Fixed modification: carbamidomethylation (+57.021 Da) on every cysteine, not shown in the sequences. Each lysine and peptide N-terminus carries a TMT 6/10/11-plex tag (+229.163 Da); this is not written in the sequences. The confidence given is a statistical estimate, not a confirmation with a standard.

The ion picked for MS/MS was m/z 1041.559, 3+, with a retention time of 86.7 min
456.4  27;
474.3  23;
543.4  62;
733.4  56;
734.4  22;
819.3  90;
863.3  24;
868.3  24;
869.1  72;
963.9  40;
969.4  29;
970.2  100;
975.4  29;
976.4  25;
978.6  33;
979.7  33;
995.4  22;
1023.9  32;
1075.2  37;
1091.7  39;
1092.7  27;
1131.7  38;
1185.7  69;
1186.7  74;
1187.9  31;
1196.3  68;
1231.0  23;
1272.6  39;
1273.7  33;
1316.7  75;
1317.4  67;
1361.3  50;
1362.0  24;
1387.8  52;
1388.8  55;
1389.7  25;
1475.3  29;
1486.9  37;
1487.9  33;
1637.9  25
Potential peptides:
- ILSPPAGLLSDEDVVDSPILESTAADLR | fairly confident, 90%
Mods: only the fixed ones | Share of listed intensity explained: 50% | Cleavages seen: 11 of 27 | Protein: Kinesin-like protein KIF20A (Kif20a, P97329) | Position in protein: 5-32 | Order not shown by the fragments: I1-L2, P4-L8, S10-V14, P18-I19, L20-E21, S22-A24, A25-R28
Assigned peaks:
| m/z | ion |
|---|---|
| 819.3 | b14++ |
| 1186.7 | b21-H2O++ |
| 1185.7 | y11+ |
| 543.4 | b3+ |
| 733.4 | y7+ |
| 1388.8 | y13+ 13C |
| 1387.8 | y13+ |
| 1272.6 | y12+ |
| 1091.7 | b9+ |
| 1486.9 | y14+ |
| 978.6 | b8+ |
| 1487.9 | y14+ 13C |
| 1273.7 | y12+ 13C |
| 975.4 | y9+ |
| 969.4 | b17++ |
| 1092.7 | b9+ 13C |
| 456.4 | b2+ |
| 868.3 | b15++ |
| 474.3 | y4+ |
| 734.4 | y7+ 13C |

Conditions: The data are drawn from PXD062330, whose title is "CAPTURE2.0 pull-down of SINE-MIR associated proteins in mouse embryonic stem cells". The sample derives from Mus musculus. The sample: strain: embryonic stem cells; material: cells; extract: CAPTURE2.0 biotin pull-down (biotinylated dCas9 with MIR-targeting sgRNAs). Protein digestion was performed with trypsin. MS instrument: Orbitrap Eclipse | fragmentation: CID. Fragment masses are of low resolution, good to about 0.5 m/z.